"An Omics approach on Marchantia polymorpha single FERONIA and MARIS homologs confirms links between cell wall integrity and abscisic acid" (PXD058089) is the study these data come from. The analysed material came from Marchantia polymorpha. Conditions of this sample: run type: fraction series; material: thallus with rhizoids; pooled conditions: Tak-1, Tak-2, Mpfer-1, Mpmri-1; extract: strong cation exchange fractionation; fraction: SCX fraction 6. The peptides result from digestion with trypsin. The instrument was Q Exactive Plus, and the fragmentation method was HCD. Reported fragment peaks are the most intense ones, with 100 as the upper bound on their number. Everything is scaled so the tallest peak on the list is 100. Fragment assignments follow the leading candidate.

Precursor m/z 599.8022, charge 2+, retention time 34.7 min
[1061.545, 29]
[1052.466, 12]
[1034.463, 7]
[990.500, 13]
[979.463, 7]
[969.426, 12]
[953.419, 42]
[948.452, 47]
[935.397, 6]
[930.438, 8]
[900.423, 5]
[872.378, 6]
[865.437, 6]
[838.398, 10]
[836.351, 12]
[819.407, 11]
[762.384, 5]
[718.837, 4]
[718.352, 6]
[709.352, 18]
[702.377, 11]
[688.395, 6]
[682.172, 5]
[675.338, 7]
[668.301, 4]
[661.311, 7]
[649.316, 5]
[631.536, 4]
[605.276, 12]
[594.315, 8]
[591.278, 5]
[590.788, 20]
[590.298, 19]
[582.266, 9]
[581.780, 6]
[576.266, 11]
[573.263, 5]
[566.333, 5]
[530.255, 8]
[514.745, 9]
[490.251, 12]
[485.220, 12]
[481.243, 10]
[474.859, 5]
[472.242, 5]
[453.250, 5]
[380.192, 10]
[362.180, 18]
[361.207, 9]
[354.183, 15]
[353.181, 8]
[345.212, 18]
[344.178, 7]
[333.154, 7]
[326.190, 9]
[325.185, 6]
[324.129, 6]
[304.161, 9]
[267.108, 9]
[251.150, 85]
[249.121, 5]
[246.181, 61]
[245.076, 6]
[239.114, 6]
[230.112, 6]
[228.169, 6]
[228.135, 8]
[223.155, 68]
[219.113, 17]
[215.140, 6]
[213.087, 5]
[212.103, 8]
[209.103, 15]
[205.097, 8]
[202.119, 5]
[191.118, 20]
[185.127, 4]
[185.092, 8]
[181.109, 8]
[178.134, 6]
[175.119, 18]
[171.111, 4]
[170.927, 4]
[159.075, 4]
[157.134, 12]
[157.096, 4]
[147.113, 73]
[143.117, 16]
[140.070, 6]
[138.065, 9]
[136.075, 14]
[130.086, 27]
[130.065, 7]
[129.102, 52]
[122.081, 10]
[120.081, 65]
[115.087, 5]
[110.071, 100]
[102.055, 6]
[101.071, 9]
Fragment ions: 147.113 (y1), 246.181 (y2), 361.207 (y3), 490.251 (y4), 605.276 (y5), 819.407 (y7), 948.452 (y8), 1061.545 (y9), 251.150 (b2), 380.192 (b3), 481.243 (b4), 709.352 (b6), 838.398 (b7), 953.419 (b8), 129.102 (y1-H2O), 130.086 (y1-NH3), 228.169 (y2-H2O), 344.178 (y3-NH3), 472.242 (y4-H2O), 930.438 (y8-H2O), 362.180 (b3-H2O), 223.155 (a2), 215.140 (TI internal), 245.076 (DE internal), 102.055 (immonium E), 110.071 (immonium H)
Possible identities:
1. HLETIDEDVK: confident
Error: +1.8 ppm
Apparently also in the isolation window: FANYTGAQPTK/2 at m/z 599.30, with 219.113 (b2), 333.154 (b3), 345.212 (y3), 702.377 (y7), 865.437 (y8)